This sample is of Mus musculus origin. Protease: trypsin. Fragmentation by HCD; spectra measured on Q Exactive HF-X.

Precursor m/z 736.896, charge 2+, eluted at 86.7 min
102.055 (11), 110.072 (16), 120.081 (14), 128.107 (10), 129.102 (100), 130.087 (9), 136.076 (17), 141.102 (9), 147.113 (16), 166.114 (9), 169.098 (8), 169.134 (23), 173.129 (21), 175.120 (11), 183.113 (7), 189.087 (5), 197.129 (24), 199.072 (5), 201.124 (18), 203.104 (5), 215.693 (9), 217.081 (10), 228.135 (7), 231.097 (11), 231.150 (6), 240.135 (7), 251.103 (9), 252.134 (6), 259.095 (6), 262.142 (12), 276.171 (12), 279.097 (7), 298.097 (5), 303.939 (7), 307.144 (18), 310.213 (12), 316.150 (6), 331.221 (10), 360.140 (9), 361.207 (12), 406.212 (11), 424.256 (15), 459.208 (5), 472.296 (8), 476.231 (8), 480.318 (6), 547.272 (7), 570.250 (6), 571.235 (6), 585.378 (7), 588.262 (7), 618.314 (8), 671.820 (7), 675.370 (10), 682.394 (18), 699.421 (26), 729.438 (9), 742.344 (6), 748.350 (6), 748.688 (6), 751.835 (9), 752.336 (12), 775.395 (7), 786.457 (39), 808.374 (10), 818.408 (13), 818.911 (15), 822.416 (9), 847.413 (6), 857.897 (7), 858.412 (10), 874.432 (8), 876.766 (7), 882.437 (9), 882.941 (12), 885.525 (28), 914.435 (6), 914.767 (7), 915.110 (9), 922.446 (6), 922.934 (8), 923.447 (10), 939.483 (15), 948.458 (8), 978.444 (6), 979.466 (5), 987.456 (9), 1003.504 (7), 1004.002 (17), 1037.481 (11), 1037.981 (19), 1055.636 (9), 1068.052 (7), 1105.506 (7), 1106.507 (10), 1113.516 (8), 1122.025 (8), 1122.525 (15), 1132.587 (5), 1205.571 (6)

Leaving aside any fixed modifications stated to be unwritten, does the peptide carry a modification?
Yes - carbamidomethylation on C13.

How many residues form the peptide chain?
It has 14 residues.

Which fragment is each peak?
147.113 y1 +K, 307.144 y2 +C(cam), 406.212 y3 +V, 729.438 y6 +PLL, 786.457 y7 +G, 885.525 y8 +V, 1055.636 y10 +GL, 217.081 b2 +DT, 588.262 b6, 129.102 y1-H2O, 130.087 y1-NH3, 199.072 b2-H2O, 570.250 b6-H2O, 571.235 b6-NH3, 189.087 a2

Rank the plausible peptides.
#1 DTNSGLVGPLLVC(cam)K (firm, 99%)
Likely also present: KFPVLNPATEEVIC(cam)HVEEGDKADVDK [z=4] - 262.142 y2, 276.171 b2, 361.207 y3, 472.296 b4, 547.272 y5, 585.378 b5, 675.370 y6, 699.421 b6, 847.413 y8, 1105.506 y10